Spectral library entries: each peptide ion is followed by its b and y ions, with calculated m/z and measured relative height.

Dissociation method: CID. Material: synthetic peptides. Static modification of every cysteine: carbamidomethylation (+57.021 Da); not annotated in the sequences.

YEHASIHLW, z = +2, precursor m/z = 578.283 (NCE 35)
BEGIN PEAKS
    205.0972(11) (y1)
    251.1082(3) (b4++)
    284.6657(1) (y4++)
    293.1132(5) (b2)
    318.1812(24) (y2)
    419.6957(43) (b7++)
    430.1721(14) (b3)
    432.2298(99) (y7++)
    455.2401(10) (y3)
    476.2378(100) (b8++)
    496.7511(4) (y8++)
    501.2092(12) (b4)
    588.2413(2) (b5)
    655.3562(13) (y5)
    701.3253(7) (b6)
    726.3933(18) (y6)
    838.3842(29) (b7)
    863.4523(18) (y7)
    951.4683(13) (b8)
END PEAKS

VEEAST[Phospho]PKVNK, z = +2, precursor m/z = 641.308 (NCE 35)
BEGIN PEAKS
    229.1183(26) (b2)
    261.1557(11) (y2)
    358.1609(16) (b3)
    360.2242(18) (y3)
    383.6966(2) (y6++)
    427.2126(2) (y7++)
    429.1980(27) (b4)
    461.6995(1) (b8++)
    462.7311(5) (y8++)
    488.3191(4) (y4)
    511.2337(5) (b9++)
    516.2300(8) (b5)
    527.2524(39) (y9++)
    568.2552(12) (b10++)
    585.3719(100) (y5)
    697.2440(4) (b6)
    766.3859(13) (y6)
    794.2968(2) (b7)
    853.4179(26) (y7)
    922.3918(9) (b8)
    924.4550(30) (y8)
    1021.4601(15) (b9)
    1053.4976(18) (y9)
    1135.5031(16) (b10)
END PEAKS

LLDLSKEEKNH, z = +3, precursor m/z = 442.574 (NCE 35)
BEGIN PEAKS
    199.6110(17) (y3++)
    227.1754(9) (b2)
    264.1323(2) (y4++)
    342.2024(4) (b3)
    392.7010(1) (y6++)
    398.2146(1) (y3)
    436.2170(5) (y7++)
    492.7591(13) (y8++)
    527.2573(1) (y4)
    542.3184(9) (b5)
    550.2725(100) (y9++)
    606.8146(20) (y10++)
    656.2998(1) (y5)
    799.4560(1) (b7)
END PEAKS

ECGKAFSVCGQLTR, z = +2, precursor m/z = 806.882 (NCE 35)
BEGIN PEAKS
    389.2507(11) (y3)
    546.2341(11) (b5)
    574.3307(44) (y5)
    662.3455(56) (y12++)
    693.3025(22) (b6)
    734.3614(100) (y6)
    780.3345(22) (b7)
    833.4298(33) (y7)
    920.4619(100) (y8)
    1067.5303(89) (y9)
    1138.5674(78) (y10)
END PEAKS

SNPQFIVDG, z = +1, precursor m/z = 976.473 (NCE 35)
BEGIN PEAKS
    427.1936(4) (b4)
    550.2871(2) (y5)
    574.2620(14) (b5)
    687.3461(62) (b6)
    775.3985(59) (y7)
    786.4145(100) (b7)
    889.4414(1) (y8)
    901.4414(64) (b8)
END PEAKS

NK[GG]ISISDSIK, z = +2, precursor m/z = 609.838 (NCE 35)
BEGIN PEAKS
    260.1969(1) (y2)
    347.2289(6) (y3)
    357.1881(50) (b2)
    436.7272(1) (b7++)
    462.2558(4) (y4)
    470.2722(45) (b3)
    536.7853(2) (b9++)
    549.2878(26) (y5)
    552.8166(51) (y9++)
    557.3042(18) (b4)
    662.3719(9) (y6)
    670.3882(8) (b5)
    749.4039(85) (y7)
    757.4203(1) (b6)
    862.4880(100) (y8)
    872.4472(6) (b7)
    959.4792(2) (b8)
    1072.5634(5) (b9)
END PEAKS